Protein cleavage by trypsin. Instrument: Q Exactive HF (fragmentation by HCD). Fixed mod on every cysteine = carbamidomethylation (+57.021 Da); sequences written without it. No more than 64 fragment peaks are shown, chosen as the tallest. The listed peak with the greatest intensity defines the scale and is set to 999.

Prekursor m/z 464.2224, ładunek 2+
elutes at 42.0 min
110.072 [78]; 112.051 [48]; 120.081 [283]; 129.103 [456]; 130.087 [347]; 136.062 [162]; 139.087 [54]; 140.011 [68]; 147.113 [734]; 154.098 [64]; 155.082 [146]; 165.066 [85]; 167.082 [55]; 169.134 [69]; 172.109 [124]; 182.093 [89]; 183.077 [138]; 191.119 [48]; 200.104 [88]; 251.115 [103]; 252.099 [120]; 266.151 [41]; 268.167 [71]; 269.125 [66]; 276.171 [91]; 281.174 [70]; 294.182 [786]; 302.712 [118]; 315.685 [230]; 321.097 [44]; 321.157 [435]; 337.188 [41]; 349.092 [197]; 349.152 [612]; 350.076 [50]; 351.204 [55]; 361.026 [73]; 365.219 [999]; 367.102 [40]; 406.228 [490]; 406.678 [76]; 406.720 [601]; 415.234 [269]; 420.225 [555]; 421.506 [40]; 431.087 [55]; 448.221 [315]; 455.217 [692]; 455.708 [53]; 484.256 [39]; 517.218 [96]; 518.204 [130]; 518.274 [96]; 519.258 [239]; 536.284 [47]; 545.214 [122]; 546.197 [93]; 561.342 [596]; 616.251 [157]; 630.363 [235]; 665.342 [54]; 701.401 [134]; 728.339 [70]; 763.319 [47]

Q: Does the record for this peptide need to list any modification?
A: Yes, namely phosphorylation on S3.

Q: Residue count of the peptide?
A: Residues: 8.

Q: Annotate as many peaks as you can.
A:
y1 +K: 147.11
y2 +F: 294.18
y3 +A: 365.22
y5 +PV: 561.34
y5^2+: 281.17
y6 +S[Phospho]: 728.34
b2 +QA: 200.10
b3 +S[Phospho]: 367.10
y1-18: 129.10
y1-17: 130.09
y2-18: 276.17
y6-98: 630.36
y6-98^2+: 315.69
y7-98: 701.40
y7-98^2+: 351.20
b2-18: 182.09
b2-17: 183.08
b3-98: 269.13
b3-18: 349.09
b3-17: 350.08
b5-18: 545.21
b5-17: 546.20
b6-98: 536.28
b6-18: 616.25
b7-18: 763.32
a2: 172.11
precursor-98^2+: 415.23
precursor-18^2+: 455.22
precursor-17^2+: 455.71
internal PVA: 268.17
Imm-F: 120.08

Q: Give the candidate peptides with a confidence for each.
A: QAS[Phospho]PVAFK [near certain, 99%]

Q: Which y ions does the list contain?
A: y1, y2, y3, y5 and y6.

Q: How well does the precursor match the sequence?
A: Theoretical m/z = 464.2204, thus error = +4.3 ppm.

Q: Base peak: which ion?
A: m/z 365.219 is y3: the last 3 residues (AFK), charge 1+.